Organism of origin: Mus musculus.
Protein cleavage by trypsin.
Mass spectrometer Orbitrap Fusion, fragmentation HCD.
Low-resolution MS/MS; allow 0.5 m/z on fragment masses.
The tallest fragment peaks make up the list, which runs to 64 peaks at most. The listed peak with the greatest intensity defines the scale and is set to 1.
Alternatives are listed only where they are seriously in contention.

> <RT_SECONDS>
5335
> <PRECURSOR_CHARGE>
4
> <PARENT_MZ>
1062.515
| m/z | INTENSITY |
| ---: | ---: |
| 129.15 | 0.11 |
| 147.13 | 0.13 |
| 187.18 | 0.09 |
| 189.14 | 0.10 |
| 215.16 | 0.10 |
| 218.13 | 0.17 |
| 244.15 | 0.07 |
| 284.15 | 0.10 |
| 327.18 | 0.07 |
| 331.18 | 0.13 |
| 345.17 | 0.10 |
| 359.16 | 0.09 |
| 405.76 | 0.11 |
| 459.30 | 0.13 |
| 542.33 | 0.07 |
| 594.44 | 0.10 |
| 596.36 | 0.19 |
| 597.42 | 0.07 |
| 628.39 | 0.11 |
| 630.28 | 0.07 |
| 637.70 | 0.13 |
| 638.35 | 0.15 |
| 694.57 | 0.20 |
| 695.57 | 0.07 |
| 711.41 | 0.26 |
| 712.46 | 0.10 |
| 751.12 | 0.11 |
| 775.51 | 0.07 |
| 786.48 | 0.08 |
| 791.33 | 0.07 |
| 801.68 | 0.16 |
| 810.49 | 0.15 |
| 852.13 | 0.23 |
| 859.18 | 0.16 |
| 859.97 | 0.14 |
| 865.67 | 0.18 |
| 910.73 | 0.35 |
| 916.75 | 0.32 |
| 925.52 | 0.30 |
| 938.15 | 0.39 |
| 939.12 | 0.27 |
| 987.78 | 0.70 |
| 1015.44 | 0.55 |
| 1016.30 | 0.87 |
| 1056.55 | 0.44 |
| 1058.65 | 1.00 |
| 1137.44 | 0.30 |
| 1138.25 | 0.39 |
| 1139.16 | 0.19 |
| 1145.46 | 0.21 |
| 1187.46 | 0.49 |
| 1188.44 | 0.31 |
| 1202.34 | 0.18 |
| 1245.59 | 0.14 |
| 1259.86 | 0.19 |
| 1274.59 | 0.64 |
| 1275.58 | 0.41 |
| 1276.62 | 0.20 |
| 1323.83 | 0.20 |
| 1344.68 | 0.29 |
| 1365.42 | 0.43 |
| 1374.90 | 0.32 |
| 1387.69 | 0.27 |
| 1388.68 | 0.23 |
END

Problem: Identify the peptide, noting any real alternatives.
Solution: TSLGPNGLDKMMVDKDGDVTITNDGATILSMMDVDHQIAK
Confidence: confident

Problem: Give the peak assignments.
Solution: 147.13 [y1], 218.13 [y2], 459.30 [y4], 596.36 [y5], 711.41 [y6], 810.49 [y7], 405.76 [y7^2+], 925.52 [y8], 1056.55 [y9], 594.44 [y10^2+], 1274.59 [y11], 1387.69 [y12], 694.57 [y12^2+], 751.12 [y13^2+], 865.67 [y16^2+], 1137.44 [y21^2+], 189.14 [b2], 359.16 [b4], 1245.59 [b12], 1344.68 [b13], 852.13 [b16^2+], 938.15 [b18^2+], 987.78 [b19^2+], 1145.46 [b22^2+], 1202.34 [b23^2+], 1259.86 [b24^2+], 859.18 [b25^3+], 1323.83 [b26^2+], 916.75 [b27^3+], 129.15 [y1-H2O], 284.15 [b3-H2O], 542.33 [a6], 331.18 [y3 or a4], 801.68 [y14^2+ or b23^3+], 1187.46 [y10 or y22^2+], 597.42 [y5 isotope], 1275.58 [y11 isotope], 1388.68 [y12 isotope]

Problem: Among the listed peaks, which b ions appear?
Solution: b2, b4, b12, b13, b16, b18, b19, b22, b23, b24, b25, b26 and b27.

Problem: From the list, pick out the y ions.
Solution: y1, y2, y4, y5, y6, y7, y8, y9, y10, y11, y12, y13, y16 and y21.